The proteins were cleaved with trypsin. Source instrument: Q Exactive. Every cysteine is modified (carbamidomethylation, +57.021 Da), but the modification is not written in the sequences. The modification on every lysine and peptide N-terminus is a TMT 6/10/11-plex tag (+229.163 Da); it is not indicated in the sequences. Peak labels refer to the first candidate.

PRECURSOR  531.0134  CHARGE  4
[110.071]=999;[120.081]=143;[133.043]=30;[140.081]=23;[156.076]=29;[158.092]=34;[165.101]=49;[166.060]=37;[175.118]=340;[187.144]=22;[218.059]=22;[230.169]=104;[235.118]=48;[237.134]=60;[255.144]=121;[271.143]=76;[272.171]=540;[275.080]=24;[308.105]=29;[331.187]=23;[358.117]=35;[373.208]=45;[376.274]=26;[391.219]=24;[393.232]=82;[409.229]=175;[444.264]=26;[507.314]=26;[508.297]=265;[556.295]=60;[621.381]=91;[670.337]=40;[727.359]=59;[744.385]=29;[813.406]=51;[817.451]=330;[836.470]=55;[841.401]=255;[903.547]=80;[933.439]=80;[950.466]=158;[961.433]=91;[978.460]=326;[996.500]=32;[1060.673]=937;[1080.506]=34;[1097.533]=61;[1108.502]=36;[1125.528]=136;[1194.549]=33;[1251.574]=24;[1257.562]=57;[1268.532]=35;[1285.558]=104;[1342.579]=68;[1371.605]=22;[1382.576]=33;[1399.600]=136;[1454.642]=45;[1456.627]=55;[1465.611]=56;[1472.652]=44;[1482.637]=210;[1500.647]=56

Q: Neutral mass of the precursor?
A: (m/z − 1.00728) × 4 = 2120.024 Da.

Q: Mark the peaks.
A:
H immonium	110.071
F immonium	120.081
C(cam) immonium	133.043
y1-NH3	158.092
y1	175.118
internal-CG	218.059
cleaved tag	230.169
internal-HP	235.118
internal-VH	237.134
y2-NH3	255.144
y2	272.171
internal-CGG	275.080
internal-FC	308.105
y3-H2O	391.219
b1	393.232
y3	409.229
y4	508.297
b2	556.295
y5	621.381
b3	670.337
b4	727.359
a5	813.406
y8	836.470
b5	841.401
a6	950.466
b6-NH3	961.433
b6	978.460
y9	996.500
a7	1097.533
b7-NH3	1108.502
b7	1125.528
a8	1257.562
b8-NH3	1268.532
b8	1285.558
b9	1342.579
a10	1371.605
b10-NH3	1382.576
b10	1399.600
a11	1472.652
b11-H2O	1482.637
b11	1500.647

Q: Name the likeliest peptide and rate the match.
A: YYNGNHFCGGTLVHPR
Confidence: near certain, 99%

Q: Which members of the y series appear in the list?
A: y1, y2, y3, y4, y5, y8 and y9.

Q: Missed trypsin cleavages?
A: The peptide contains none.

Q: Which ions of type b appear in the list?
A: b1, b2, b3, b4, b5, b6, b7, b8, b9, b10 and b11.